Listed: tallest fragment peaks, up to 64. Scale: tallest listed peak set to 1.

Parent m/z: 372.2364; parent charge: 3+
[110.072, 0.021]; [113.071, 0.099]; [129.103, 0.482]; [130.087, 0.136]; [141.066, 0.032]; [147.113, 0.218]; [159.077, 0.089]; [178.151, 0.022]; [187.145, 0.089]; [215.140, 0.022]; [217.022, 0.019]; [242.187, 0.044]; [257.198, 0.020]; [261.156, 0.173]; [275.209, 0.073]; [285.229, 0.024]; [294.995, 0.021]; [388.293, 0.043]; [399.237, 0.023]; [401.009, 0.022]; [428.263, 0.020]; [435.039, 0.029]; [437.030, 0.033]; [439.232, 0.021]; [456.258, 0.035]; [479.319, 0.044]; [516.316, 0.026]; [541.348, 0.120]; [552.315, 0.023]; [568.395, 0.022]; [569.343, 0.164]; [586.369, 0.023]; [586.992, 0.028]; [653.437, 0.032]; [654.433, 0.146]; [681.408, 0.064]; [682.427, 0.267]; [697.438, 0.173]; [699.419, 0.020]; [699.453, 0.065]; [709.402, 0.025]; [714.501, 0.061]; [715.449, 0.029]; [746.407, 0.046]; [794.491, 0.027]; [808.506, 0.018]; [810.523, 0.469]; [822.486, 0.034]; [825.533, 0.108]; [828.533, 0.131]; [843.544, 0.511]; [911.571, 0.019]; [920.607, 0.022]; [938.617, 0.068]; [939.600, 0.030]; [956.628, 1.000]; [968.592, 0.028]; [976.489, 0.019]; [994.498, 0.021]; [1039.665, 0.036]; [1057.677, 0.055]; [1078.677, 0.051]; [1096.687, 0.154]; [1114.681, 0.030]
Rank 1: GTLERGILKK (confidence 0.99)
PTMs: none
Theoretical neutral mass: 1113.6870 Da
Error: +0.3 ppm
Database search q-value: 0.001
Protein: Elongation factor Tu, mitochondrial (TUFM, P49411)
Position in protein: 280-289
Species: Homo sapiens
Order not shown by the fragments: R5-I7
Assigned peaks: {"y1+ +K": 147.113, "y2+ +K": 275.209, "y3+ +L": 388.293, "y6+ +RGI": 714.501, "y7+ +E": 843.544, "y8+ +L": 956.628, "y9+ +T": 1057.677, "b2+ +GT": 159.077, "b9+": 968.592, "y1-H2O+": 129.103, "y1-NH3+": 130.087, "y2-H2O+": 257.198, "y7-H2O+": 825.533, "y8-H2O+": 938.617, "y8-NH3+": 939.600, "y9-H2O+": 1039.665, "b2-H2O+": 141.066, "b7-H2O+": 709.402, "b8-H2O+": 822.486, "internal TL-CO": 187.145, "internal TL": 215.140, "internal LK": 242.187, "internal LER": 399.237, "internal LERG": 456.258}

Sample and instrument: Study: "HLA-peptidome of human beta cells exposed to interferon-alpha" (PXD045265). The origin of the sample is Homo sapiens. HLA-I immunoprecipitation with W6/32 antibody, peptides eluted in 10% acetic acid, fractionated by RP-HPLC (odd/even pools), analysed on Ultimate 3000 RSLCnano with Fusion Lumos, C18 column, DDA, label-free. Experimental condition: strain: ECN90 beta-cell line; material: pancreatic beta cells; treatment: interferon-alpha; fraction: even HPLC fractions pool. The peptides went into the measurement without being digested by a protease.